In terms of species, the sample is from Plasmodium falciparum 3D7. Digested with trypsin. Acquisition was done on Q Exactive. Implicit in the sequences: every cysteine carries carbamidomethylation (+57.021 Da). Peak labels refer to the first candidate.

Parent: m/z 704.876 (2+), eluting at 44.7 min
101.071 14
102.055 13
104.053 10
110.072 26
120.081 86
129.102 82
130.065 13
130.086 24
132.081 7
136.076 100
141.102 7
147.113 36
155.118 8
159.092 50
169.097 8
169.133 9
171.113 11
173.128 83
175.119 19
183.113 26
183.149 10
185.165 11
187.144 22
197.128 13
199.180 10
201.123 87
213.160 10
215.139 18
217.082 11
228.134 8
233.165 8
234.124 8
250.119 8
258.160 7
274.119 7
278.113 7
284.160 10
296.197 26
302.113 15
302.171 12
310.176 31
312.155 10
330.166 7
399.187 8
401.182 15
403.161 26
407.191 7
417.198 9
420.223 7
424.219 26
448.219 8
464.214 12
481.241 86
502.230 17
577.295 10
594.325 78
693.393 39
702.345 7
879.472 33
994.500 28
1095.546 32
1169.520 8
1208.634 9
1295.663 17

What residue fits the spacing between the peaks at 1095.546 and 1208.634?
Spacing 113.088 -> leucine or isoleucine (L/I), residue mass 113.084.

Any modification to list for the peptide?
No reportable modification.

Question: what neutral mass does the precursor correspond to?
1407.737 Da, from (m/z − 1.00728) × 2.

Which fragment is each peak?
{"y1-H2O": 129.102, "y1-NH3": 130.086, "imm. Y": 136.076, "y1": 147.113, "imm. W": 159.092, "internal IG": 171.113, "a2": 173.128, "b2-H2O": 183.113, "internal VI-CO": 185.165, "internal LT-CO": 187.144, "internal LT-H2O": 197.128, "b2": 201.123, "internal VI": 213.160, "internal LT": 215.139, "internal TD": 217.082, "internal NY-CO": 250.119, "internal DW-CO": 274.119, "internal NY": 278.113, "internal SLT-H2O": 284.160, "b3-H2O": 296.197, "internal DW": 302.113, "internal SLT": 302.171, "y2": 310.176, "internal LTD-H2O": 312.155, "internal LTD": 330.166, "internal DWV": 401.182, "internal TDW": 403.161, "y3-NH3": 407.191, "internal SLTD": 417.198, "y3": 424.219, "internal IGNY": 448.219, "y4-NH3": 464.214, "y4": 481.241, "internal TDWV": 502.230, "y5-NH3": 577.295, "y5": 594.325, "y6": 693.393, "y7": 879.472, "y8": 994.500, "y9": 1095.546, "y10": 1208.634, "y11": 1295.663}

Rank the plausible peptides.
ISLTDWVIGNYK
Estimated confidence: high